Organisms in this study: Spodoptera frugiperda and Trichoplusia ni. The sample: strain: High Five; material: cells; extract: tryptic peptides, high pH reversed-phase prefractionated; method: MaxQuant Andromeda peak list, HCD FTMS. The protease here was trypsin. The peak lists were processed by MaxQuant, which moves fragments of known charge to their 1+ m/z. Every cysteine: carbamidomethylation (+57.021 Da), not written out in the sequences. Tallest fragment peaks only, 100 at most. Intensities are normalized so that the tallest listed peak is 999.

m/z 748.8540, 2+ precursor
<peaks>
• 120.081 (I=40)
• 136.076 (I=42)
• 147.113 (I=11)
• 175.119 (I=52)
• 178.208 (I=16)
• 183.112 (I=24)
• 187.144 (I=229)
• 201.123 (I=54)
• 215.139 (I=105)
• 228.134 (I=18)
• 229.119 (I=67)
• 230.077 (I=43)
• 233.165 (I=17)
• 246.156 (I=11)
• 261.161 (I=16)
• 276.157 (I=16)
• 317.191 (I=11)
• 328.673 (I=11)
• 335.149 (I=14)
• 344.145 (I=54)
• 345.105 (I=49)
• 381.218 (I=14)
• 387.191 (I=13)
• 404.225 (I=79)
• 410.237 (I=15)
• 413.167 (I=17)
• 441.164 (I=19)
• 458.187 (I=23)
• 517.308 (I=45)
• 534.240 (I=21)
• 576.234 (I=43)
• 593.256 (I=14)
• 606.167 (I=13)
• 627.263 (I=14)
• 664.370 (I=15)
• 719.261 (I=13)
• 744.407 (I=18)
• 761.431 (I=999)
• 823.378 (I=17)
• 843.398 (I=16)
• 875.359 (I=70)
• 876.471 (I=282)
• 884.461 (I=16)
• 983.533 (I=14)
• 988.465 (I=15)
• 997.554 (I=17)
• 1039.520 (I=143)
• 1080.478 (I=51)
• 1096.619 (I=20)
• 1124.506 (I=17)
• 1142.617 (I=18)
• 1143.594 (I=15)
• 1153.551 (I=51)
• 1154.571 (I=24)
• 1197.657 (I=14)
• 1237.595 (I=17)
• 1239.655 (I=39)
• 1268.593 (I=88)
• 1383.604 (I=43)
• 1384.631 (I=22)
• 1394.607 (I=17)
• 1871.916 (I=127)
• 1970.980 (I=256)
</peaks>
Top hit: LDDNYDPFLSAAR (confidence 0.99)
PTMs: none
Formula: C66H97N17O23
Monoisotopic mass: 1495.6943 Da
Precursor error: -0.6 ppm
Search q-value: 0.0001
Stretches of unproven order: Y5-D6
Interpreted peaks: 761.431 y7 | 1039.520 y9 | 1268.593 y11 | 404.225 y4 | 229.119 b2 | 201.123 a2 | 344.145 b3 | 175.119 y1 | 1153.551 y10 | 345.105 internal-DDN | 517.308 y5 | 230.077 internal-DN | 1383.604 y12 | 136.076 imm. Y | 120.081 imm. F | 458.187 b4 | 441.164 b4-NH3 | 744.407 y7-NH3 | 233.165 internal-FL-CO | 261.161 internal-FL | 664.370 y6 | 381.218 y7(2+) | 317.191 y3 | 246.156 y2